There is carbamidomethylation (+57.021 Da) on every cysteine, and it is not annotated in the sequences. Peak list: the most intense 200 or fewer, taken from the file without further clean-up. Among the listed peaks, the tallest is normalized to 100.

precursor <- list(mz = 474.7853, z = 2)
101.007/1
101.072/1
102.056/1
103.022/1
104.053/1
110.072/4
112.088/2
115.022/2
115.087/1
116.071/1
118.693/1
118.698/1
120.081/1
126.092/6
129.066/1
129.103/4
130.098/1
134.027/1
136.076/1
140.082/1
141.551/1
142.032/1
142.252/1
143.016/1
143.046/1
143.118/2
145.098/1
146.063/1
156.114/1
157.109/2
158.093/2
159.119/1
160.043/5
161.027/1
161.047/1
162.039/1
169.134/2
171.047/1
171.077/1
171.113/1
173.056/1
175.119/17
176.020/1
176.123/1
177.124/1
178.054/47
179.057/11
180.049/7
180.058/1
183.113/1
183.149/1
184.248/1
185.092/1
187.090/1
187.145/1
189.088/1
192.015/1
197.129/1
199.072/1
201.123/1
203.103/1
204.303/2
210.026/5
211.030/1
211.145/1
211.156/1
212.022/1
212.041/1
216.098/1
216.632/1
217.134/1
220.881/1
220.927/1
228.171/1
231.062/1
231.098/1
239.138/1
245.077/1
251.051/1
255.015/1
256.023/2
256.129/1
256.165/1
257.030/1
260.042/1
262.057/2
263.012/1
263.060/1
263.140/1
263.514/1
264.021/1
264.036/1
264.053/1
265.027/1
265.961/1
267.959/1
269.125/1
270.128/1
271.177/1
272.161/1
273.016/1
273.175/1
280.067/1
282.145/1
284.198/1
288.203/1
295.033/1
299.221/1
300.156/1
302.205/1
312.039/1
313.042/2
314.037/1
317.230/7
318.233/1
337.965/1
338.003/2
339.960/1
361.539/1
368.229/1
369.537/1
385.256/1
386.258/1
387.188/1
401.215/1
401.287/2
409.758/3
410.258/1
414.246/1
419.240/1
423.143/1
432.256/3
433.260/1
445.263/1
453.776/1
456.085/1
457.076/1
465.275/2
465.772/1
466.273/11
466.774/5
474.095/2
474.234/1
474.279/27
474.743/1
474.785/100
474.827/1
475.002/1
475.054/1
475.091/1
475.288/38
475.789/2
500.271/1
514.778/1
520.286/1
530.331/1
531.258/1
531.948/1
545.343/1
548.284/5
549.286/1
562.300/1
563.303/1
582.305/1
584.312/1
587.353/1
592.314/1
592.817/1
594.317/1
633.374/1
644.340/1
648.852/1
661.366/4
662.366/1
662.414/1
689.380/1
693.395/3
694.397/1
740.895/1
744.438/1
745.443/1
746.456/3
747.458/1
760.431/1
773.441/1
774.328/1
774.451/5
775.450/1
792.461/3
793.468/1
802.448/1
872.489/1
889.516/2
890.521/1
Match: RVYEILR
Confidence: near certain
Modifications: none
Elemental formula: C43H73N13O11
Calculated monoisotopic mass: 947.5553 Da
Backbone bonds with an ion: 6 of 6
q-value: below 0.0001
Residues the ladder does not order: none
Marked peaks:
- parent^2+, 474.785
- y1, 175.119
- parent-17^2+, 466.273
- parent-17^2+ M+1, 466.774
- b4, 548.284
- b6, 774.451
- b5, 661.366
- y5, 693.395
- a6, 746.456
- y6, 792.461
- y1-17, 158.093
- Imm-R-17, 112.088
- y3, 401.287
- y1-18, 157.109
- b6 M+1, 775.450
- y2-17, 271.177
- y6 M+1, 793.468
- y2, 288.203
- y1 M+1, 176.123
- b4 M+1, 549.286
- b5-17, 644.340
- b4-17, 531.258
- a5, 633.374
- b5 M+1, 662.366
- a6 M+1, 747.458
- y5 M+1, 694.397
- Imm-Y, 136.076
- Imm-E, 102.056
- a4, 520.286
- y4, 530.331
- b3, 419.240

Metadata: Taxonomy: Homo sapiens. Experimental condition: strain: NB4; material: cells; extract: neutravidin pulldown of biotinylated proteins; method: BioID, label-free DDA, Q Exactive HF-X. Peptides were produced with trypsin as the protease. Note that fragmentation was by HCD.